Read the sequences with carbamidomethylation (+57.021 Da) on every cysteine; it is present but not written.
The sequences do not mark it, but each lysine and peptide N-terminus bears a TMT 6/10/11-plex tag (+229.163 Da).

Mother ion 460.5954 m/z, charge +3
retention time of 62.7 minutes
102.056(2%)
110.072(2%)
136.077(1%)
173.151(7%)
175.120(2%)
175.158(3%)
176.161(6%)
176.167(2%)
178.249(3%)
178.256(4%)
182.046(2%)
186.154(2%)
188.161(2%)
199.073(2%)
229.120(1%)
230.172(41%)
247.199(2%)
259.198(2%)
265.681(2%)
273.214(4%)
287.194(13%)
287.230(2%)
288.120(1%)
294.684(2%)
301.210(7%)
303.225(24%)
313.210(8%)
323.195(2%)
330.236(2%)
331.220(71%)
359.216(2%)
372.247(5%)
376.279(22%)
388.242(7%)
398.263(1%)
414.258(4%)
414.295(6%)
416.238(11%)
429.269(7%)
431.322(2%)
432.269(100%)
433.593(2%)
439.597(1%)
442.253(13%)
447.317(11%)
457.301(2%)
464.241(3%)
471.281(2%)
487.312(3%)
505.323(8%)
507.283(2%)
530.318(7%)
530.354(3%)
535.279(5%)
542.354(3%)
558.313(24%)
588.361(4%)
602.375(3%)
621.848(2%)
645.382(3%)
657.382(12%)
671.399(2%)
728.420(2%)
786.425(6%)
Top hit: AAGEIDM[Oxidation]AK (99%)
Intensity explained: 28%
Bonds covered: 8 of 8
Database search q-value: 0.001
Species: Desulfitobacterium hafniense
Order not shown by the fragments: none
Fragment ions: 102.06 = E immonium | 230.17 = whole tag | 273.21 = a1 | 301.21 = b1 | 372.25 = b2 | 376.28 = y1 | 429.27 = b3 | 447.32 = y2 | 530.32 = a4 | 530.35 = y3-CH4SO | 558.31 = b4 | 645.38 = y4-CH4SO | 671.40 = b5 | 786.43 = b6

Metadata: This one is from Desulfitobacterium hafniense DCB-2. The sample: strain: DCB-2; material: cells; extract: OFF-Gel peptide fraction; fraction: 02. Proteins were cut into peptides with trypsin. The peptide ions were fragmented by HCD; the mass spectrometer was Orbitrap Fusion Lumos.